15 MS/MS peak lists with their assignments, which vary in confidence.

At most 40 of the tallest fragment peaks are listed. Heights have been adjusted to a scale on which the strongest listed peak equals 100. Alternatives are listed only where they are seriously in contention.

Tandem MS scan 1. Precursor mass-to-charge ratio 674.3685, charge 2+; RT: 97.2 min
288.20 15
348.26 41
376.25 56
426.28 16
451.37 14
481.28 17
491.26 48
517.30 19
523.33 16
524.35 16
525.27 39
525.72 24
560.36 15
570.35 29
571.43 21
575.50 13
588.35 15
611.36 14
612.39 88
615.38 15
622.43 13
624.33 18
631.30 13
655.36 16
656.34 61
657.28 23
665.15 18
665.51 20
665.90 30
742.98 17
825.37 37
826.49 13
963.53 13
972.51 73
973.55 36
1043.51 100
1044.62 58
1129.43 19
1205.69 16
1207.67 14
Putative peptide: [iTRAQ8plex]-AFGYYGPLR
P(correct): 70%
Close rivals: another sequence or form (30%)
Labelled peaks: y(2) at 288.20 | a(1) at 348.26 | b(1) at 376.25 | b(2) at 523.33 | y(5)-NH3 at 588.35 | parent-H2O(2+) at 665.51 | y(7) at 825.37 | y(7) M+1 at 826.49 | b(6) at 963.53 | y(8) at 972.51 | y(8) M+1 at 973.55

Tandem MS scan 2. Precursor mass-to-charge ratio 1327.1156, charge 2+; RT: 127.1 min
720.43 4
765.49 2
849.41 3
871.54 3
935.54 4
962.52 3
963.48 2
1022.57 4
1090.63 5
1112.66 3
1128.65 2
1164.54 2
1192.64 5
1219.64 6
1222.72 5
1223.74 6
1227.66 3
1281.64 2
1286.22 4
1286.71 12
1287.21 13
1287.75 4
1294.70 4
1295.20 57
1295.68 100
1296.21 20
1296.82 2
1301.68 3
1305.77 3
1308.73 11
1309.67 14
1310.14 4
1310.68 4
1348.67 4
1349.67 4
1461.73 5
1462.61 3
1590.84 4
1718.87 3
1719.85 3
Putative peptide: [iTRAQ8plex]-M[Oxidation]QQNIQELEEQLEEEESAR
P(correct): 90%
Chemical formula: C101[13C]7H177N30[15N]O44S
Bonds covered: 9 of 18
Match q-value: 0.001
Labelled peaks: y(6) at 720.43 | y(7) at 849.41 | b(5) at 935.54 | y(8) at 962.52 | y(9) at 1090.63 | b(7) at 1192.64 | y(10) at 1219.64 | b(8) at 1305.77 | y(11) at 1348.67 | y(11) M+1 at 1349.67 | y(12) at 1461.73 | y(12) M+1 at 1462.61 | y(13) at 1590.84 | y(14) at 1718.87 | y(14) M+1 at 1719.85

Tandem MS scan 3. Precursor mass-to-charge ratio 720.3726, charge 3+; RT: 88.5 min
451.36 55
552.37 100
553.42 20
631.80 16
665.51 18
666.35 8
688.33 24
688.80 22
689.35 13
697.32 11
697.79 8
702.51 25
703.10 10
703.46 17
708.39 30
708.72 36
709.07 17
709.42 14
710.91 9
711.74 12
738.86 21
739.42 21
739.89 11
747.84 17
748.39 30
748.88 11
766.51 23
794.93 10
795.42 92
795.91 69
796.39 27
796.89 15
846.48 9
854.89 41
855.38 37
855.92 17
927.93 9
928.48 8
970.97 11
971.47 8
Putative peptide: [iTRAQ8plex]-DSTYSM[Oxidation]SSTLTLTK[iTRAQ8plex]
P(correct): 90%
Chemical formula: C78[13C]14H155N21[15N]2O33S
Bonds covered: 4 of 13
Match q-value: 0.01
Labelled peaks: y(1) at 451.36 | y(2) at 552.37 | y(2) M+1 at 553.42 | y(3) at 665.51 | y(3) M+1 at 666.35 | b(10)(2+) at 697.32 | b(11)(2+) at 747.84 | y(4) at 766.51 | b(12)-H2O(2+) at 795.42 | b(13)(2+) at 854.89

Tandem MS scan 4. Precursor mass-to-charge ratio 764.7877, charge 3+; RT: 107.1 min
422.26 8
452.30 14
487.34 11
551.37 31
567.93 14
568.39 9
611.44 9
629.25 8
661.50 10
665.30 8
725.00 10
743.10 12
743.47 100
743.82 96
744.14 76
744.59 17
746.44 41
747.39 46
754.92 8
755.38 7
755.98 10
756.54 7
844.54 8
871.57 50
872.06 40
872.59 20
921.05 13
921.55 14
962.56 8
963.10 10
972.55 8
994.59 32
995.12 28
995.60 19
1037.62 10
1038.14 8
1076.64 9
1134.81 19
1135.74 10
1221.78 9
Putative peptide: [iTRAQ8plex]-M[Oxidation]VPPVQVSPLIK[iTRAQ8plex]FGR
P(correct): 99%
Chemical formula: C92[13C]14H178N26[15N]2O25S
Bonds covered: 7 of 14
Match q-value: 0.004
Labelled peaks: b(1) at 452.30 | b(2) at 551.37 | y(7)(2+) at 567.93 | y(8)(2+) at 611.44 | y(10)(2+) at 725.00 | b(5) at 844.54 | y(13)(2+) at 871.57 | y(14)(2+) at 921.55 | b(6) at 972.55 | y(6) at 1037.62 | y(7) at 1134.81 | y(7) M+1 at 1135.74 | y(8) at 1221.78

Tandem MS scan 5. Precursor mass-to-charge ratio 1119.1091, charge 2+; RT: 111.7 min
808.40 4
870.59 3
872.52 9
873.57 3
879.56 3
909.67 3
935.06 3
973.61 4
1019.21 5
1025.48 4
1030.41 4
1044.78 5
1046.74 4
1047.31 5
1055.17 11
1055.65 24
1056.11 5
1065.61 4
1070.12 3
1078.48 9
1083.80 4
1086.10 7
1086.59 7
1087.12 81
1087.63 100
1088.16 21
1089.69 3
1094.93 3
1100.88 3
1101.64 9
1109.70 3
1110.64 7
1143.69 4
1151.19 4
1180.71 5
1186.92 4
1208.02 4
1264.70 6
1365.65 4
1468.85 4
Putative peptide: [iTRAQ8plex]-SVGM[Oxidation]IAGGTGITPM[Oxidation]LQVIR
P(correct): 90%
Chemical formula: C89[13C]7H169N26[15N]O29S2
Bonds covered: 6 of 18
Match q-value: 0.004
Labelled peaks: b(5) at 808.40 | y(7) at 872.52 | y(7) M+1 at 873.57 | b(6) at 879.56 | y(8) at 973.61 | y(9) at 1086.59 | y(10) at 1143.69 | b(11) at 1264.70 | b(12) at 1365.65

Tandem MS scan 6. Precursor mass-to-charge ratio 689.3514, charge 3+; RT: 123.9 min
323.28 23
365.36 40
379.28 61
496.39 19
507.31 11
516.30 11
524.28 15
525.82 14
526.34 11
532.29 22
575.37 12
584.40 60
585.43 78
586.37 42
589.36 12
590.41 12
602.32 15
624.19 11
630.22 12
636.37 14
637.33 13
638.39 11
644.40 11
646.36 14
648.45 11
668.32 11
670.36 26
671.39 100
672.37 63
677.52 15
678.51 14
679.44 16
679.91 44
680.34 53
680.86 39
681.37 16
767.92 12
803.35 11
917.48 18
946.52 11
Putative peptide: [iTRAQ8plex]-EAALVDM[Oxidation]VNDGVEDLR
P(correct): 60%
Close rivals: another sequence or form (40%)
Labelled peaks: y(4) at 532.29 | b(8)(2+) at 575.37 | y(6)-H2O at 670.36 | b(4)-H2O or y(6)-NH3 at 671.39 | b(12)(2+) at 767.92 | y(7) at 803.35 | y(8) at 917.48 | b(15)(2+) at 946.52

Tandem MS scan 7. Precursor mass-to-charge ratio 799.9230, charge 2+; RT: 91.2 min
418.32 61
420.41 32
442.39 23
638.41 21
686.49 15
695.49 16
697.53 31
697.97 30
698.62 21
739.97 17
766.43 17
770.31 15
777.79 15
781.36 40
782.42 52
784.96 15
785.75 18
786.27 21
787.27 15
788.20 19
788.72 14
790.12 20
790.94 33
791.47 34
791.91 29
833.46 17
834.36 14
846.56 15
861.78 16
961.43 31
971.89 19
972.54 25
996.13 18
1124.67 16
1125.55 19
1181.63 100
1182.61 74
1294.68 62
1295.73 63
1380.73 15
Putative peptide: [iTRAQ8plex]-LGYQFTQQGPR
P(correct): 99%
Chemical formula: C65[13C]7H111N20[15N]O20
Bonds covered: 4 of 10
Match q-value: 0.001
Labelled peaks: b(1) at 418.32 | b(3) at 638.41 | y(6) at 686.49 | b(4) at 766.43 | parent-H2O(2+) at 790.94 | y(7) at 833.46 | y(8) at 961.43 | y(9) or b(7)-H2O at 1124.67 | b(7)-NH3 at 1125.55 | y(10) at 1181.63 | y(10) M+1 at 1182.61

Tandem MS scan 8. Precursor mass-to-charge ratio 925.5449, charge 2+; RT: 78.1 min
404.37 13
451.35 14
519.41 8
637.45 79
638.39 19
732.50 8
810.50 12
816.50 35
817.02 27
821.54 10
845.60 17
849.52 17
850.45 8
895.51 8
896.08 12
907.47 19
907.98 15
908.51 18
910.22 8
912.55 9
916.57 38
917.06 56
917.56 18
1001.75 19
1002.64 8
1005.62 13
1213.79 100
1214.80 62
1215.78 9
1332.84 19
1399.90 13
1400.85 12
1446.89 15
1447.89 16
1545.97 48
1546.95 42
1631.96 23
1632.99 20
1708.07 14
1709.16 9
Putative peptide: [iTRAQ8plex]-VNTLIRPDGEK[iTRAQ8plex]
P(correct): 99%
Chemical formula: C67[13C]14H140N22[15N]2O24
Bonds covered: 7 of 10
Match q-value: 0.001
Labelled peaks: b(1) at 404.37 | y(1) at 451.35 | y(3) at 637.45 | y(3) M+1 at 638.39 | b(4) at 732.50 | b(5) at 845.60 | y(5) at 849.52 | y(5) M+1 at 850.45 | parent-H2O(2+) at 916.57 | b(6) at 1001.75 | b(6) M+1 at 1002.64 | y(6) at 1005.62 | b(8) at 1213.79 | b(8) M+1 at 1214.80 | y(9) at 1332.84 | b(10) at 1399.90 | b(10) M+1 at 1400.85 | y(10) at 1446.89 | y(10) M+1 at 1447.89

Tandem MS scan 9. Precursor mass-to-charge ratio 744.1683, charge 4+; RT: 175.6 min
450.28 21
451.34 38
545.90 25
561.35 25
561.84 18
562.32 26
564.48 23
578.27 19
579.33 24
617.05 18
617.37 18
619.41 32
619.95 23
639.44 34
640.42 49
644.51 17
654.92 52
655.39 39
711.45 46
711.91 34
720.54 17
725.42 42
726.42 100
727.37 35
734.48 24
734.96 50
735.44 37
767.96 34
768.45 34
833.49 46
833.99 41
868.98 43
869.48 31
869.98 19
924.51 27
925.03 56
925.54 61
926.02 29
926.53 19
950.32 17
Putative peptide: [iTRAQ8plex]-GAVPYVQAFDSLLANPVAEYLK[iTRAQ8plex]
P(correct): 90%
Chemical formula: C125[13C]14H217N31[15N]2O38
Bonds covered: 5 of 21
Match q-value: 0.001
Labelled peaks: y(1) at 451.34 | y(7)(2+) at 562.32 | y(2) at 564.48 | b(11)-H2O(2+) or y(10)(2+) at 711.45 | b(11)(2+) at 720.54 | y(11)(2+) or b(12)-H2O(2+) at 767.96 | b(13)(2+) at 833.49 | y(13)(2+) or b(14)(2+) at 868.98

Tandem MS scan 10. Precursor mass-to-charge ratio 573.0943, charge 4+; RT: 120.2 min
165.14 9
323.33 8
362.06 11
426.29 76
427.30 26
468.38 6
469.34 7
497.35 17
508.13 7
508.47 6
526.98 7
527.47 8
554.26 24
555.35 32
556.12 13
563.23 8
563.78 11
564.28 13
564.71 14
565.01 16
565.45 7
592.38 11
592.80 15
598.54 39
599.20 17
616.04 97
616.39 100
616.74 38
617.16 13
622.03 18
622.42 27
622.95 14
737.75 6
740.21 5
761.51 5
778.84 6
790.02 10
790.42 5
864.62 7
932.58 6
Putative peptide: [iTRAQ8plex]-AK[iTRAQ8plex]PVVSFIAGITAPPGR
P(correct): 90%
Chemical formula: C92[13C]14H177N27[15N]2O26
Bonds covered: 6 of 16
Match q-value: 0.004
Labelled peaks: y(3)(2+) at 165.14 | y(4) at 426.29 | y(4) M+1 at 427.30 | y(5) at 497.35 | y(6) at 598.54 | b(9)(2+) at 761.51 | b(10)(2+) at 790.02 | b(13)(2+) at 932.58

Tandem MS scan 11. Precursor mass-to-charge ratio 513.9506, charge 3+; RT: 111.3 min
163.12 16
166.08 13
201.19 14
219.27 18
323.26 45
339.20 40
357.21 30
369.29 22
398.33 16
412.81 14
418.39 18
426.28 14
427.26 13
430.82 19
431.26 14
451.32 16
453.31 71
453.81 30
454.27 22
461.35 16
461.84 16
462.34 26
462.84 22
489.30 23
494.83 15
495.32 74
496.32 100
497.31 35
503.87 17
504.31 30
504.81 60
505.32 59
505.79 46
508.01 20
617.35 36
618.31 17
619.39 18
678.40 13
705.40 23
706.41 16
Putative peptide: [iTRAQ8plex]-TFLASVQWQR
P(correct): 60%
Close rivals: another sequence or form (40%)
Labelled peaks: b(5)(2+) at 412.81 | b(6)-H2O(2+) at 453.31 | b(6)(2+) at 462.34 | y(3) at 489.30 | parent-H2O(3+) at 508.01 | y(4) at 617.35 | y(4) M+1 at 618.31 | b(8)(2+) at 619.39

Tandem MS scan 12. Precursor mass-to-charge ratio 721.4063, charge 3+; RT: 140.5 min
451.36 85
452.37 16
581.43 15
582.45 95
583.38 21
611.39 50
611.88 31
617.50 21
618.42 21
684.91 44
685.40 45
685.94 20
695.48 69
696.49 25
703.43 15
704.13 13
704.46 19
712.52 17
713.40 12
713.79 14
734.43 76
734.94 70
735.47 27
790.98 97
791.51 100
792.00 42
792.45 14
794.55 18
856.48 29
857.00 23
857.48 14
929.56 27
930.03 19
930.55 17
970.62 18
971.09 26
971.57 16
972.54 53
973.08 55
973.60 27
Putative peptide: [iTRAQ8plex]-LYSPSQIGAFVLMK[iTRAQ8plex]
P(correct): 90%
Chemical formula: C87[13C]14H164N22[15N]2O25S
Bonds covered: 6 of 13
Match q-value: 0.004
Labelled peaks: y(1) at 451.36 | y(1) M+1 at 452.37 | b(2) at 581.43 | y(2) at 582.45 | y(2) M+1 at 583.38 | b(9)(2+) at 611.39 | b(10)(2+) at 684.91 | y(3) at 695.48 | y(3) M+1 at 696.49 | b(11)(2+) at 734.43 | b(12)(2+) at 790.98 | y(4) at 794.55 | b(13)(2+) at 856.48

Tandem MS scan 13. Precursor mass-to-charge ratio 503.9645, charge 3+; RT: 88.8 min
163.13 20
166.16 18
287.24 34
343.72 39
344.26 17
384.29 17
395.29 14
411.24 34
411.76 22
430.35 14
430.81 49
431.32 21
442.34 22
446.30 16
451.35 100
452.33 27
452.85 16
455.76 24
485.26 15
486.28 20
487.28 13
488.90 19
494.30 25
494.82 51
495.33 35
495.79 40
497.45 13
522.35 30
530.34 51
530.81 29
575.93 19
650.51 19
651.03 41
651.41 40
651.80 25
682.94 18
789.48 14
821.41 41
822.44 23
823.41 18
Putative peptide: [iTRAQ8plex]-EEILAQAK[iTRAQ8plex]
P(correct): 80%
Close rivals: another sequence or form (20%)
Labelled peaks: b(4)(2+) at 395.29 | b(5)(2+) at 430.81 | y(1) at 451.35 | y(1) M+1 at 452.33 | b(6)(2+) at 494.82 | y(2) at 522.35 | b(7)(2+) at 530.34 | y(3) at 650.51 | b(4) at 789.48

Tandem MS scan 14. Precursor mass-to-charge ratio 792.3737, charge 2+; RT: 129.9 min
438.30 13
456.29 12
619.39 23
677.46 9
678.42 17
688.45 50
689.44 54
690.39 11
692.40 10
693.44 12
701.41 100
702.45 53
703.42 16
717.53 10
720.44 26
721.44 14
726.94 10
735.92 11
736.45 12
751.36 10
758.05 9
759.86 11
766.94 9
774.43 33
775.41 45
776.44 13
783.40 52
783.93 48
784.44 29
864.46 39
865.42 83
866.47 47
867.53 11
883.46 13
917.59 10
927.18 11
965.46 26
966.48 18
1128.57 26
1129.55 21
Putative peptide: [Acetyl]-AAGTLYTYPENWR
P(correct): 90%
Chemical formula: C73H102N18O22
Bonds covered: 5 of 12
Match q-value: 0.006
Labelled peaks: b(5)-H2O at 438.30 | b(5) at 456.29 | b(6) at 619.39 | a(7) at 692.40 | y(5) at 701.41 | y(5) M+1 at 702.45 | b(7) at 720.44 | b(7) M+1 at 721.44 | y(12)(2+) at 735.92 | parent-H2O(2+) at 783.40 | y(6) at 864.46 | b(8)-H2O at 865.42 | b(8)-H2O M+1 at 866.47 | b(8) at 883.46 | y(7) at 965.46 | y(7) M+1 at 966.48 | y(8) at 1128.57 | y(8) M+1 at 1129.55

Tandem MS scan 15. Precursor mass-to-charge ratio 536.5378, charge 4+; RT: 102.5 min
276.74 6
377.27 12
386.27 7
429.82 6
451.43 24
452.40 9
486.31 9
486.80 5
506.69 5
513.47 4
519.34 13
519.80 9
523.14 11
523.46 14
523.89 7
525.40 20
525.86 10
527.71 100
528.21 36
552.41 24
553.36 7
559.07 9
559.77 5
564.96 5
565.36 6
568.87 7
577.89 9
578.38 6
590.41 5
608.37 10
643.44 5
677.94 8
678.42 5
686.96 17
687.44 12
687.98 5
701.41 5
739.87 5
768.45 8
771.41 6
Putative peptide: [iTRAQ8plex]-DSTYSMSSTLTLTK[iTRAQ8plex]
P(correct): 90%
Chemical formula: C78[13C]14H155N21[15N]2O32S
Bonds covered: 7 of 13
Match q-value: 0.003
Labelled peaks: y(1) at 451.43 | y(1) M+1 at 452.40 | y(7)-H2O(2+) at 525.40 | y(2) at 552.41 | y(2) M+1 at 553.36 | y(8)(2+) at 577.89 | b(3)-H2O at 590.41 | b(3) at 608.37 | y(9)(2+) at 643.44 | y(10)(2+) at 686.96 | b(11)(2+) at 739.87 | y(11)(2+) at 768.45 | b(4) at 771.41

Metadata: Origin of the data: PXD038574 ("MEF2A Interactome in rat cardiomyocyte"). Species: Rattus norvegicus. The sample: strain: Sprague Dawley; material: primary neonatal cardiomyocytes; treatment: anti-Flag immunoprecipitation; medium: DMEM/F12 with 10% fetal bovine serum; mixed conditions: 3 Flag-MEF2A transfected and 3 non-transfected control IPs. Digestion protease: trypsin. Instrument = Orbitrap Fusion; fragmentation = CID. Low-resolution MS/MS; allow 0.5 m/z on fragment masses.